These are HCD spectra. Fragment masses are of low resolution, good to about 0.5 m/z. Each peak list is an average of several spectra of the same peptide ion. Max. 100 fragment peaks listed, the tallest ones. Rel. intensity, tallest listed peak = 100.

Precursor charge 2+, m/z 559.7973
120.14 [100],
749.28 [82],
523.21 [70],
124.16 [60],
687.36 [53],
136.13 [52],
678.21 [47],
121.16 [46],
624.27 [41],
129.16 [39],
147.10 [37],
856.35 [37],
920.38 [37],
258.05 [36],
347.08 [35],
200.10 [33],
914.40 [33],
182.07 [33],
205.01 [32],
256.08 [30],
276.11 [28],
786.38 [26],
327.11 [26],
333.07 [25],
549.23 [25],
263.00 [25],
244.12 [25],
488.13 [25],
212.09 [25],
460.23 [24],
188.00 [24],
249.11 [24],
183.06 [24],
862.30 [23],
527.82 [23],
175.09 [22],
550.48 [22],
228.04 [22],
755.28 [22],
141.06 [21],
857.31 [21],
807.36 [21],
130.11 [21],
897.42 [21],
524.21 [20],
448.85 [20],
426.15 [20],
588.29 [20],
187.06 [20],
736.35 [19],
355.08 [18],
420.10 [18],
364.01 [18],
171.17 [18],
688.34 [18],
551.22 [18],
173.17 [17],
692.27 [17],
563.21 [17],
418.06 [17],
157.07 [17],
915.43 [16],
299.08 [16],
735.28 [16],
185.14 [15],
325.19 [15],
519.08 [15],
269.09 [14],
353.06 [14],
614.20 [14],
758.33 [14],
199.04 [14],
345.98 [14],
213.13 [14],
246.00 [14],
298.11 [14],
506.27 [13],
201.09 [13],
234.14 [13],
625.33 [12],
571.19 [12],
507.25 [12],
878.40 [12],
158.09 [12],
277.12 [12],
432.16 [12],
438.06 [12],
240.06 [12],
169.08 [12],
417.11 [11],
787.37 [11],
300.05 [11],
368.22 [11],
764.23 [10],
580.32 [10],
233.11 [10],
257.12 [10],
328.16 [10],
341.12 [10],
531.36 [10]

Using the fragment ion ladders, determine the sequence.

Precursor at m/z 559.7973 and 2+, hence neutral mass 1117.580 Da.

Series: y; read from: C-terminus; start: water plus a proton (19.018):
y1 147.10: +128.08 = K/Q
y2 276.11: +129.01 = E
y3 347.08: +70.97 = A
y4 460.23: +113.15 = L/I
y5 588.29: +128.06 = K/Q
y6 687.36: +99.07 = V
y7 786.38: +99.02 = V
y8 914.40: +128.02 = K/Q
MH+ minus the last y ion: 204.19 = maybe C + T, or F + G, or G + M(+15.99); order not shown

b ions in order from the N-terminus, measured from a proton (1.007):
b2 205.01: +204.00 = maybe C + T, or F + G, or G + M(+15.99); order not shown
b3 333.07: +128.06 = K/Q
b4 432.16: +99.09 = V

What the steps support is [gap 204.00](K/Q)VV(K/Q)LAE(K/Q); they leave the rest open. Leu and Ile weigh the same, so both are written L.

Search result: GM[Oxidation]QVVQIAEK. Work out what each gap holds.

204.00: GM[Oxidation], 204.057 by calculation
The whole peptide comes to 1117.580 Da, against 1117.580 measured.

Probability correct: 99%
Identified fragments:
mz,ion
147.10,y1
187.06,b2-18
205.01,b2
276.11,y2
333.07,b3
347.08,y3
432.16,b4
460.23,y4
531.36,y9^2+ or b5
588.29,y5
687.36,y6
688.34,y6 isotope
786.38,y7
787.37,y7 isotope
897.42,y8-17
914.40,y8
915.43,y8 isotope